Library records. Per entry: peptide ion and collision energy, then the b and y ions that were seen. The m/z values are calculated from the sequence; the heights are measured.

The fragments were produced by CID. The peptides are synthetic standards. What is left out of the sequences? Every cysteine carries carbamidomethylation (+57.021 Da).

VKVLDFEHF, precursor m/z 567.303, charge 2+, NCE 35
166.086 5 y1
228.171 22 b2
303.145 11 y2
327.239 16 b3
404.187 1 y6++
432.188 12 y3
440.323 13 b4
484.764 44 b8++
517.769 37 y8++
555.350 33 b5
579.256 25 y4
694.283 32 y5
702.419 5 b6
807.367 45 y6
831.461 6 b7
906.436 100 y7
968.520 15 b8

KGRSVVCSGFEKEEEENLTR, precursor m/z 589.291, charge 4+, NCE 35
175.119 3 y1
195.129 2 y3++
264.666 1 b5++
276.167 13 y2
292.157 11 b8+++
314.200 11 b6++
316.672 2 y5++
342.225 2 b3
360.187 1 b10+++
381.193 2 y6++
383.191 4 y9+++
389.251 15 y3
394.216 18 b7++
403.201 3 b11+++
426.205 2 y10+++
429.257 6 b4
437.732 11 b8++
445.714 3 y7++
466.243 9 b9++
475.228 4 y11+++
488.914 8 b13+++
494.235 3 y12+++
503.294 31 y4
510.236 2 y8++
523.246 4 y13+++
528.325 8 b5
531.928 10 b14+++
539.777 14 b10++
574.283 21 y9++
576.590 11 y14+++
604.298 28 b11++
609.612 3 y15+++
617.956 12 b16+++
627.394 14 b6
632.336 26 y5
638.804 9 y10++
642.635 2 y16+++
655.971 5 b17+++
668.346 21 b12++
671.646 3 y17+++
693.665 3 b18+++
712.339 25 y11++
723.680 9 y18+++
727.348 6 b19+++
732.867 12 b13++
740.849 61 y12++
742.687 84 y19+++
761.379 24 y6
784.365 100 y13++
787.424 3 b7
797.388 7 b14++
861.909 6 b15++
864.381 58 y14++
874.456 2 b8
890.421 19 y7
913.915 3 y15++
926.431 4 b16++
931.478 2 b9
983.452 5 b17++
1019.464 12 y8
1147.559 2 y9
1207.589 1 b11

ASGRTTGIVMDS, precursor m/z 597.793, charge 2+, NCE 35
221.077 8 y2
352.117 15 y3
372.199 1 b4
372.704 2 b8++
422.238 15 b9++
451.186 23 y4
473.247 9 b5
487.758 23 b10++
518.758 2 y10++
545.271 100 b11++
562.274 2 y11++
564.270 1 y5
574.294 7 b6
621.291 2 y6
631.316 2 b7
722.339 2 y7
744.400 73 b8
843.468 66 b9
974.509 23 b10

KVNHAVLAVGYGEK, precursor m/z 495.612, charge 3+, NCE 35
147.113 1 y1
171.610 2 b3++
240.140 5 b4++
276.155 16 y2
277.134 1 y5++
325.193 66 b6++
326.669 11 y6++
333.177 7 y3
342.214 10 b3
362.187 6 y7++
381.735 57 b7++
417.253 78 b8++
418.729 14 y8++
466.787 100 b9++
468.263 15 y9++
479.272 13 b4
550.310 15 b5
553.262 85 y5
572.311 3 y11++
576.830 4 b11++
605.341 5 b12++
629.333 9 y12++
649.378 24 b6
652.330 64 y6
669.862 15 b13++
678.867 13 y13++
723.367 68 y7
762.462 8 b7
833.499 11 b8
836.451 56 y8
935.520 10 y9

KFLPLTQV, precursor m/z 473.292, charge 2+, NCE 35
246.145 6 y2
276.171 4 b2
347.193 8 y3
350.723 3 b6++
389.255 85 b3
414.753 9 b7++
460.277 2 y4
486.307 1 b4
557.329 100 y5
599.392 15 b5
670.413 4 y6
700.439 14 b6
828.498 21 b7

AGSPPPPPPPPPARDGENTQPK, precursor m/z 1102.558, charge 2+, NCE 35
410.203 1 b5
473.272 1 y4
507.256 2 b6
604.309 4 b7
703.855 8 y13++
752.381 7 y14++
773.379 13 y7
800.908 50 y15++
809.405 2 b17++
849.434 28 y16++
895.467 2 b10
897.960 100 y17++
946.487 31 y18++
980.979 5 b20++
995.013 80 y19++
1029.506 12 b21++
1038.529 27 y20++
1044.507 2 y9
1067.040 15 y21++
1115.544 1 y10
1316.711 2 b14
1406.702 5 y13
1431.738 17 b15
1503.755 5 y14
1600.808 12 y15
1697.861 15 y16
1731.845 2 b18
1794.913 8 y17
1891.966 4 y18
1960.951 6 b20